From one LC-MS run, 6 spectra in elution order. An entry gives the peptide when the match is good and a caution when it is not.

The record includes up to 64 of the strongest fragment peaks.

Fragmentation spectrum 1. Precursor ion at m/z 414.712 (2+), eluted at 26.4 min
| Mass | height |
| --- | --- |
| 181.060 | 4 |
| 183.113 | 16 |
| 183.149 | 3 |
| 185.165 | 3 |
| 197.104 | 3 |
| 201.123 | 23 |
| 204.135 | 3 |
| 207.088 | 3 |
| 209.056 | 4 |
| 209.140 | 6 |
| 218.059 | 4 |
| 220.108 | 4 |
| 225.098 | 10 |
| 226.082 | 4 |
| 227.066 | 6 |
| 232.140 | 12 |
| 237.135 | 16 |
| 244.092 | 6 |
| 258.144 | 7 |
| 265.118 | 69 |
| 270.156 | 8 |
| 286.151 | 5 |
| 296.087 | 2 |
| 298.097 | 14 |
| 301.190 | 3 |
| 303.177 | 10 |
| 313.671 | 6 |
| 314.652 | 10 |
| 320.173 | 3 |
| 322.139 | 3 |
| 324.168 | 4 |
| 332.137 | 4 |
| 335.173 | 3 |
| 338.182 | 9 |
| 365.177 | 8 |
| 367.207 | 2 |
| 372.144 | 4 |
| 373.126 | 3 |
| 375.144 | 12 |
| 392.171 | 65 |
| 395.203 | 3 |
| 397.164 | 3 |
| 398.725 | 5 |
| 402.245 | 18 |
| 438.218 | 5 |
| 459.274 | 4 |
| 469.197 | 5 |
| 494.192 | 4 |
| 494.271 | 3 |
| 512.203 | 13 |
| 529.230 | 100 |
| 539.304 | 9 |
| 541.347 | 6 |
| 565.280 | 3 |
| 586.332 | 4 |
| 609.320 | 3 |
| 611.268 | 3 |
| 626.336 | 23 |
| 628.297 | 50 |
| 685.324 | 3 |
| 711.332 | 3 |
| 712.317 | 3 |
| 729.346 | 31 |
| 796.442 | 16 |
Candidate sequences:
- VTVHC(+57.02)GR (0.99)
What each peak is:
b2-H2O: 183.113
b2: 201.123
int(VH-CO): 209.140
int(C(+57.02)G): 218.059
y2: 232.140
int(VH): 237.135
y4++: 265.118
int(HC(+57.02)): 298.097
y5++: 314.652
int(TVH-H2O): 320.173
int(TVH): 338.182
y6++: 365.177
y3-NH3: 375.144
y3: 392.171
int(VHC(+57.02)): 397.164
y4-NH3: 512.203
y4: 529.230
y5-NH3: 611.268
y5: 628.297
y6-H2O: 711.332
y6-NH3: 712.317
y6: 729.346

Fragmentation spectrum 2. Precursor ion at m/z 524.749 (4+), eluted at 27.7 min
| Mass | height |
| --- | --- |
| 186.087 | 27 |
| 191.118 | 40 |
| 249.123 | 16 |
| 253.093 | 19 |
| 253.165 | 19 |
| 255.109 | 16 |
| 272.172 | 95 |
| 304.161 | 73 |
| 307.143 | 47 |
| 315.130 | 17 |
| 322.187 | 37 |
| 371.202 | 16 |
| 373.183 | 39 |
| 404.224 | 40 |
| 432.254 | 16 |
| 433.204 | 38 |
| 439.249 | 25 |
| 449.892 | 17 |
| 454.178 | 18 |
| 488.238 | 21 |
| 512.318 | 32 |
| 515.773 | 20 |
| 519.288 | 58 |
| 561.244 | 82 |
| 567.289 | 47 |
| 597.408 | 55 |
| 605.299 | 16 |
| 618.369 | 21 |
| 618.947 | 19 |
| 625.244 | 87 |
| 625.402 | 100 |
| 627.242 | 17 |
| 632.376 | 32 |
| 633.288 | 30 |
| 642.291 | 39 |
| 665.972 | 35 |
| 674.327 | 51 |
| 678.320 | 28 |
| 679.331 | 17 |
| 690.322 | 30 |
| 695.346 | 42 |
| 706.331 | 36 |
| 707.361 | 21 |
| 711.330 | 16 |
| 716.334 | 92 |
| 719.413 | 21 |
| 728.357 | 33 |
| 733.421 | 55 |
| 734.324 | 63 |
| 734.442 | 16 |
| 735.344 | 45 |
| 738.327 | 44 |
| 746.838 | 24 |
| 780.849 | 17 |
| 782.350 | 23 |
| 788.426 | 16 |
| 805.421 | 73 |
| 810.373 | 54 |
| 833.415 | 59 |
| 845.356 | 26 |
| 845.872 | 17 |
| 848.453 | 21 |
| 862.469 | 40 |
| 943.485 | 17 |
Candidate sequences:
- VAAFEDDRESLRTGDEER at M+1 (0.60)
What each peak is:
y2: 304.161
y3: 433.204
y11+++: 449.892
b6: 633.288
y16+++: 642.291
y17+++: 665.972
y11++: 674.327
b12++: 695.346
y13-NH3++: 780.849

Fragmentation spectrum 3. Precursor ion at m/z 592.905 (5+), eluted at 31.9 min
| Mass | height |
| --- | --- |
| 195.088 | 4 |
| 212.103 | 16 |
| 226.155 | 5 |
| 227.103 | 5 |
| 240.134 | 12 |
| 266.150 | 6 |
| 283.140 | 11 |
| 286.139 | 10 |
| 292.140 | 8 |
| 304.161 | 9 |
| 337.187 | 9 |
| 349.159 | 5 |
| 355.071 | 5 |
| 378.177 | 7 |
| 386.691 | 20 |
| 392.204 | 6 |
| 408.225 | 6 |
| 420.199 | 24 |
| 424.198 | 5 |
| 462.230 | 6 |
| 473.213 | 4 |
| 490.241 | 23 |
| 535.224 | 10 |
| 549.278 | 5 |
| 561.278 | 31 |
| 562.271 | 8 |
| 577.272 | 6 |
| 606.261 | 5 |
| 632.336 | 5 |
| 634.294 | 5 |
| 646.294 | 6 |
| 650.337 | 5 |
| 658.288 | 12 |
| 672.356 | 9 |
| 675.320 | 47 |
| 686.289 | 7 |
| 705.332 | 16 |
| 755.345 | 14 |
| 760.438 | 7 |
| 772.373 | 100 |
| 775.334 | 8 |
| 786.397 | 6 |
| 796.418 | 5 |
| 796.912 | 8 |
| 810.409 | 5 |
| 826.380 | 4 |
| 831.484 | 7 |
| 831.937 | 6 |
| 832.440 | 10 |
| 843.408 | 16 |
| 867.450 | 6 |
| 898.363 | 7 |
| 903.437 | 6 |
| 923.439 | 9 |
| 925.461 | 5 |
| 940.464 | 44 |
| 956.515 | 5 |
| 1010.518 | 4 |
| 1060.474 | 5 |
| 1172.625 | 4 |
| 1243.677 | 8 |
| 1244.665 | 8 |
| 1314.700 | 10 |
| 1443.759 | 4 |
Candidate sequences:
- VADPGHGAPEEKPKPTPPAAAPAPNAWER at M+2 (0.90)
What each peak is:
int(GH): 195.088
int(PN): 212.103
int(KP): 226.155
int(PE): 227.103
int(PAA): 240.134
int(PPA): 266.150
int(APN): 283.140
b3: 286.139
int(PGH): 292.140
y2: 304.161
int(PPAA): 337.187
int(PGHG): 349.159
y6-NH3++: 378.177
y6++: 386.691
int(PPAAA): 408.225
int(PGHGA): 420.199
y3-NH3: 473.213
y3: 490.241
a6: 549.278
y4: 561.278
b6: 577.272
b7: 634.294
y5-NH3: 658.288
y5: 675.320
b8: 705.332
y6-NH3: 755.345
y6: 772.373
y7-NH3: 826.380
y7: 843.408
y8-NH3: 923.439
y8: 940.464
b11: 1060.474

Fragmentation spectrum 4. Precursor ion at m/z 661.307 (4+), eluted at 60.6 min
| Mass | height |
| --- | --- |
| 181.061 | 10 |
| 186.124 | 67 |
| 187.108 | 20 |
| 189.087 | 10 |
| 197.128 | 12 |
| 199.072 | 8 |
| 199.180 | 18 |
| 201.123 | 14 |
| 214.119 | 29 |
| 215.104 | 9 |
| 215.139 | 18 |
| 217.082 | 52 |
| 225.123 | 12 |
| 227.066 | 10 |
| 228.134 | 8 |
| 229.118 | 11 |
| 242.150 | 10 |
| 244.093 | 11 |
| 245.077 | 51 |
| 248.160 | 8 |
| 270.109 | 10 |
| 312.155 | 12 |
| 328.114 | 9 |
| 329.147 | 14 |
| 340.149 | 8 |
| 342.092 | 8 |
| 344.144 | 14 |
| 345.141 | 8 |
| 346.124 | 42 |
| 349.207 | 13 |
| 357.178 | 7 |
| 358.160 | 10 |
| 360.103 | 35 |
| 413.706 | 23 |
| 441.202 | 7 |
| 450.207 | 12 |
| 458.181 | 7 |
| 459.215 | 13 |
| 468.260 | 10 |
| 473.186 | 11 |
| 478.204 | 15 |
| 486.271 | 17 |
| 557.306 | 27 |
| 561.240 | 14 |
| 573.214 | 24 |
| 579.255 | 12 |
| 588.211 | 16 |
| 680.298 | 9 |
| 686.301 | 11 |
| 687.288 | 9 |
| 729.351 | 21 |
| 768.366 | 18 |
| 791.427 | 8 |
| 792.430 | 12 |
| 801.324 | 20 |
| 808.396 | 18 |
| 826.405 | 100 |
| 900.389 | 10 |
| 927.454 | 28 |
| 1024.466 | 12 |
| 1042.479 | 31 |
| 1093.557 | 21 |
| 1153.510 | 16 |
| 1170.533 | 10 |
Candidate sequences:
- NVDEDIDVLTDELQDTPGDAHTTK at M+1 (0.98)
What each peak is:
a2: 186.124
int(VD-CO): 187.108
int(TD-CO): 189.087
int(LT-H2O): 197.128
int(TD-H2O): 199.072
int(DI-CO): 201.123
b2: 214.119
int(VD): 215.104
int(LT): 215.139
int(TD): 217.082
int(DE-H2O): 227.066
int(DI): 229.118
int(LQ): 242.150
int(QD): 244.093
int(DE): 245.077
y2: 248.160
int(PGD): 270.109
int(TDE-H2O): 328.114
b3: 329.147
int(EDI-H2O): 340.149
int(DED-H2O): 342.092
int(VDE): 344.144
int(QDT): 345.141
int(TDE): 346.124
y3: 349.207
int(LQD): 357.178
int(EDI): 358.160
int(DED): 360.103
y8++: 413.706
y4-H2O: 468.260
int(DEDI): 473.186
int(PGDAH): 478.204
y4: 486.271
y5: 557.306
b5: 573.214
int(PGDAHT): 579.255
b6: 686.301
y7: 729.351
b7: 801.324
y8-H2O: 808.396
y8: 826.405
b8: 900.389
y9: 927.454
y10-H2O: 1024.466
y10: 1042.479
y11-NH3: 1153.510
y11: 1170.533

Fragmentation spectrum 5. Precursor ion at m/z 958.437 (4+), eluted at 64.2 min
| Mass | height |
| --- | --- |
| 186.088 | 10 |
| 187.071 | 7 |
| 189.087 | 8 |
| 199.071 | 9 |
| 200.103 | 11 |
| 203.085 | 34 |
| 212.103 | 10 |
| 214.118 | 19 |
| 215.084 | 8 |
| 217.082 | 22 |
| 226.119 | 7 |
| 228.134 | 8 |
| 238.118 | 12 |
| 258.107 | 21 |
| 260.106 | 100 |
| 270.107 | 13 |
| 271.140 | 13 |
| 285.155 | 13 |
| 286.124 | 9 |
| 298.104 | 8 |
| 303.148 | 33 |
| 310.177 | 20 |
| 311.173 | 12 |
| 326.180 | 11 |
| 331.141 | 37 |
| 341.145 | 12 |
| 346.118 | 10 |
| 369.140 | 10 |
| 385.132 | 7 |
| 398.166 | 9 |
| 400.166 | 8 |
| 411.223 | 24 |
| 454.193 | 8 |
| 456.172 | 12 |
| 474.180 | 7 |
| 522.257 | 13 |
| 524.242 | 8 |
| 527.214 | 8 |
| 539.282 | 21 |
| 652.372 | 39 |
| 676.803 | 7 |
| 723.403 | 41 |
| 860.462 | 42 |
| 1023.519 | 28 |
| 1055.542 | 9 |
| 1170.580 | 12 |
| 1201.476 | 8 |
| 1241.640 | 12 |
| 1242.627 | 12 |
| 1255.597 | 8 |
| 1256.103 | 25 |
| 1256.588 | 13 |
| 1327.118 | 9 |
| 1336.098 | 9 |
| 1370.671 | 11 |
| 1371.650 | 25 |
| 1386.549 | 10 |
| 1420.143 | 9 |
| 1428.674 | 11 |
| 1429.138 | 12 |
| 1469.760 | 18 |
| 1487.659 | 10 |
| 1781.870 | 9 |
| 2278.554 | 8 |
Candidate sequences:
- AMGAASEEGAVNAC(+57.02)GN(+0.98)DDATRPVDVEAFYHALQTYK at M+1 (0.40)
- AMGAASEEGAVNAC(+57.02)GNDDATRPVDVEAFYHALQTYK at M+2 (0.35)
- AMGAASEEGAVN(+0.98)AC(+57.02)GNDDATRPVDVEAFYHALQTYK at M+1 (0.10)
What each peak is (best match):
int(NA): 186.088
int(EG): 187.071
int(SE-CO): 189.087
int(SE-H2O): 199.071
int(GAA): 200.103
b2: 203.085
int(VN): 214.118
int(SE): 217.082
int(GAV): 228.134
int(EGA): 258.107
b3: 260.106
int(AVN): 285.155
a4: 303.148
y2: 310.177
b4: 331.141
int(NAC(+57.02)): 346.118
y3: 411.223
y4-NH3: 522.257
y4: 539.282
y5: 652.372
y6: 723.403
y7: 860.462
y8: 1023.519
y9: 1170.580
y10: 1241.640
y22++: 1256.103
y23-H2O++: 1327.118
y23++: 1336.098
y11: 1370.671
y24++: 1371.650
y25-NH3++: 1420.143
y25++: 1428.674
y12: 1469.760

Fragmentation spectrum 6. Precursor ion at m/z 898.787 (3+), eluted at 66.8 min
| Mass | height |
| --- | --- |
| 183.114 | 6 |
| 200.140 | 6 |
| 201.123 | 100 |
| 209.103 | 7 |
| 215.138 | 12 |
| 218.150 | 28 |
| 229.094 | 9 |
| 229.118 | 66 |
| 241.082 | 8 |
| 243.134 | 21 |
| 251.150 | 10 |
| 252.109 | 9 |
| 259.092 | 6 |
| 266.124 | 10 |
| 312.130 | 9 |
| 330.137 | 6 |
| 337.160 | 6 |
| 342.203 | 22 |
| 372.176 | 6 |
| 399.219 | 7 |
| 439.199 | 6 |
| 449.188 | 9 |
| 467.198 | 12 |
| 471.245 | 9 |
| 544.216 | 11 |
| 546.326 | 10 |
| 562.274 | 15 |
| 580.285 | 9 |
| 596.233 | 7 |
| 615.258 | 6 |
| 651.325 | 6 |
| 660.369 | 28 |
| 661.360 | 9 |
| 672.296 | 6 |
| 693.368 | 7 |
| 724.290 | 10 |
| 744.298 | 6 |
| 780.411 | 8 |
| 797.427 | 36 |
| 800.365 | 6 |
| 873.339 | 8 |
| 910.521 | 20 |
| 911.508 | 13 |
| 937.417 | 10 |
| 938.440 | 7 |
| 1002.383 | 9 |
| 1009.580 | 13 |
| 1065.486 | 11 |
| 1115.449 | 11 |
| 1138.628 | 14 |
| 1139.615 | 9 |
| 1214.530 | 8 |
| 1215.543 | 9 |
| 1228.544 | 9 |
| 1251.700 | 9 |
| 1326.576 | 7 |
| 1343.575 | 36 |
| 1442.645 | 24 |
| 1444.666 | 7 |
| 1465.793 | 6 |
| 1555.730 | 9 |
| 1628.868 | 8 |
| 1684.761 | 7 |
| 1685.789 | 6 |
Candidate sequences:
- DLLEEEAHQYDVLEVLHNNTIAK at M+1 (0.99)
What each peak is:
y2-H2O: 200.140
a2: 201.123
int(AH): 209.103
int(TI): 215.138
y2: 218.150
int(NN): 229.094
b2: 229.118
int(EE-H2O): 241.082
int(LE): 243.134
int(LH): 251.150
int(HN): 252.109
int(EE): 259.092
int(HQ): 266.124
int(AHQ): 337.160
b3: 342.203
int(LEE): 372.176
y7++: 399.219
int(HNNT): 467.198
b4: 471.245
int(HQYD): 544.216
y5: 546.326
y6: 660.369
b11++: 672.296
y7: 797.427
b7: 800.365
y8: 910.521
b8: 937.417
y9: 1009.580
b9: 1065.486
y10: 1138.628
b10: 1228.544
y11: 1251.700
b11: 1343.575
b12: 1442.645
y13: 1465.793
b13: 1555.730
y14: 1628.868
b14: 1684.761

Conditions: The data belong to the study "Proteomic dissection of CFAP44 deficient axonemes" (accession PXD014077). Taxon: Leishmania mexicana MHOM/GT/2001/U1103. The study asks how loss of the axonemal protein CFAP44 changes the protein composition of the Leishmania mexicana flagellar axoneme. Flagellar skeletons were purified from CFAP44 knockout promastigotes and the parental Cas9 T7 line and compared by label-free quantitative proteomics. Promastigotes extracted with 1% octylglucoside, then 1M NaCl; flagellar skeletons purified by sucrose gradient centrifugation; FASP tryptic digestion; LC-MS/MS on Q Exactive; label-free quantitation (SINQ). Sample conditions: strain: MHOM/GT/2001/U1103 Cas9 T7; material: flagellar skeletons (axonemes) of promastigotes; genotype: parental (Cas9 T7); extract: detergent- and salt-insoluble flagellar skeleton fraction. The sample was digested using trypsin. Instrument: Q Exactive, HCD.